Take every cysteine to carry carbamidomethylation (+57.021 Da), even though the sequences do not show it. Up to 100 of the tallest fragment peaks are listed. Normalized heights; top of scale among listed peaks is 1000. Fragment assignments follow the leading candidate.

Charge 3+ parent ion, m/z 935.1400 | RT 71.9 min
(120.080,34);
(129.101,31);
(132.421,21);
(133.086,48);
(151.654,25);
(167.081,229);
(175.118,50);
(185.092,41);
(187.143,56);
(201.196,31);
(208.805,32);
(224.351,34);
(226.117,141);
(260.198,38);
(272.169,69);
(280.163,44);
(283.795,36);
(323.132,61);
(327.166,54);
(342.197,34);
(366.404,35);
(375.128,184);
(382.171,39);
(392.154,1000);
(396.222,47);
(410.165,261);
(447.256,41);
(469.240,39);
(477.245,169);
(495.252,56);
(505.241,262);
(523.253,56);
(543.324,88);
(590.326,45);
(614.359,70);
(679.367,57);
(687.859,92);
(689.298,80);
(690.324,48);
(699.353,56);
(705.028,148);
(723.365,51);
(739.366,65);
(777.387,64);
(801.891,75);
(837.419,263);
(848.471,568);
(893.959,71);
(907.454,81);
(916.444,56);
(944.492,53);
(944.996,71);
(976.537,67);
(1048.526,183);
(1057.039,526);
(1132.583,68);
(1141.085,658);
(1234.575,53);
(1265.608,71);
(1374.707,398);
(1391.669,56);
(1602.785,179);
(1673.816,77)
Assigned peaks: {"y1 +R": 175.118, "y2 +P": 272.169, "y5 +GTL": 543.324, "y6 +A": 614.359, "y8 +PH": 848.471, "y9 +Q": 976.537, "y13": 1374.707, "y13^2": 687.859, "y16 +GGN": 1602.785, "y16^2": 801.891, "y17 +A": 1673.816, "y17^2": 837.419, "y18^2 +L": 893.959, "y19^2 +T": 944.492, "y21^2 +PQ": 1057.039, "y23^2 +PA": 1141.085, "b3 +(pyro)-QNP": 323.132, "b4 +S": 410.165, "b5 +L": 523.253, "b9": 916.444, "y21-17^2": 1048.526, "y23-17^2": 1132.583, "b4-18": 392.154, "b5-18": 505.241, "a4": 382.171, "a5": 495.252, "PS-18 internal": 167.081, "PS internal": 185.092, "PQ internal": 226.117, "PQT internal": 327.166, "y19^2 M+1": 944.996}
Interpretation: (pyro)-QNPSLPAPQTLAGGNPETAQPHAGTLPR 99%
Elemental formula: C121H191N37O40 | Theoretical neutral mass: 2802.4049 Da | Error: -2.4 ppm | Explained intensity: 76% | Bonds covered: 15 of 27 | Observed mass: 2802.398 Da

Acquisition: The sample comes from Homo sapiens. Sample conditions: run type: fraction series; strain: HEK293; material: cells; dose: 1 mg peptide; fraction: 03. The enzyme used for digestion was trypsin. Fragmentation: HCD.